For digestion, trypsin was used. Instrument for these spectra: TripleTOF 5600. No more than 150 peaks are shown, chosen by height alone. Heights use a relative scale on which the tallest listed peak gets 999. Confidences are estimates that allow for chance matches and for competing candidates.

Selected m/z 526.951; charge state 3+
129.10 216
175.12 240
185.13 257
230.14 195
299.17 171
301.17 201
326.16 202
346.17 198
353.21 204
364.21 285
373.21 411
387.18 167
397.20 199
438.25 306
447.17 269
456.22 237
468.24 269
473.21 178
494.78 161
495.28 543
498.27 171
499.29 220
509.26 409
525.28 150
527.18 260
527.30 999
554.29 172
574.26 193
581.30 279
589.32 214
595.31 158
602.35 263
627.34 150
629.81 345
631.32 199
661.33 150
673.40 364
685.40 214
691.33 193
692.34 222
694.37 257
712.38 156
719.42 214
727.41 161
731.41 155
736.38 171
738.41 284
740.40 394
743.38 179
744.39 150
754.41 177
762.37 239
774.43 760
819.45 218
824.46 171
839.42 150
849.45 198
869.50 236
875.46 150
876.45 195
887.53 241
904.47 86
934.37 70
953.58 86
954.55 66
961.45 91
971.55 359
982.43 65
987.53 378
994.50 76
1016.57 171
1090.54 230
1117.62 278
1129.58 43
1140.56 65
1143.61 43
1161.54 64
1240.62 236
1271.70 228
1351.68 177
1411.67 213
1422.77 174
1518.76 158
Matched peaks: 373.21: y3 +PEK, 602.35: y5 +TK, 673.40: y6 +A, 774.43: y7 +T, 887.53: y8 +I, 1016.57: y9 +E, 1117.62: y10 +T, 1351.68: y12 +SF, 1422.77: y13 +A, 740.40: y14^2 +G, 692.34: b7, 869.50: y8-18, 595.31: b12-17^2, 129.10: a2
ID: VGASFTEITATKPEK [confident]
PTMs: none
Molecular formula: C70H115N17O24
Explained intensity: 22%